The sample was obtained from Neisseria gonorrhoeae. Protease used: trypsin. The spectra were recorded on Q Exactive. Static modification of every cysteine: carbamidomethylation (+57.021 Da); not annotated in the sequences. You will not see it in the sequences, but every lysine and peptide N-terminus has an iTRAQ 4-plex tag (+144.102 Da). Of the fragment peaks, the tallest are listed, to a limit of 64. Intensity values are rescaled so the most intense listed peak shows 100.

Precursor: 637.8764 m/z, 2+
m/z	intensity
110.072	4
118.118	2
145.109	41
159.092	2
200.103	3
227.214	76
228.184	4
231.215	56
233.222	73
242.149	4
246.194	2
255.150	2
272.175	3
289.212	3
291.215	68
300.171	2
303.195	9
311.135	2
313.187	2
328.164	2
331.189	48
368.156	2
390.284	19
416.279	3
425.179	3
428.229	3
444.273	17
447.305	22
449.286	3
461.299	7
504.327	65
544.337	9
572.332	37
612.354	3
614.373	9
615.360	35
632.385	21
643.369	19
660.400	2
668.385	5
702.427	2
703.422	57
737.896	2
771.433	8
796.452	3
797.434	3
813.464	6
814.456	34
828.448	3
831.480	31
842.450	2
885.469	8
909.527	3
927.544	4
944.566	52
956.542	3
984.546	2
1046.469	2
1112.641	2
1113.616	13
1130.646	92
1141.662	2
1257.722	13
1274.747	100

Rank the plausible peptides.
{"WLQAQGGVK": "99%"}

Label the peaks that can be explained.
291.215: y1+; 390.284: y2+; 447.305: y3+; 504.327: y4+; 632.385: y5+; 703.422: y6+; 831.480: y7+; 944.566: y8+; 331.189: b1+; 444.273: b2+; 572.332: b3+; 643.369: b4+; 771.433: b5+; 828.448: b6+; 885.469: b7+; 984.546: b8+; 615.360: y5-NH3+; 814.456: y7-NH3+; 927.544: y8-NH3+; 303.195: a1+; 416.279: a2+; 544.337: a3+; 956.542: a8+; 1274.747: precursor+; 200.103: internal QA; 242.149: internal LQ; 313.187: internal LQA; 328.164: internal QAQ; 159.092: W immonium; 145.109: whole tag

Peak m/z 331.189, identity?
m/z 331.189 is labelled b1+, which refers to the first residue (W), charge 1+.

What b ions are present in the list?
b1, b2, b3, b4, b5, b6, b7 and b8.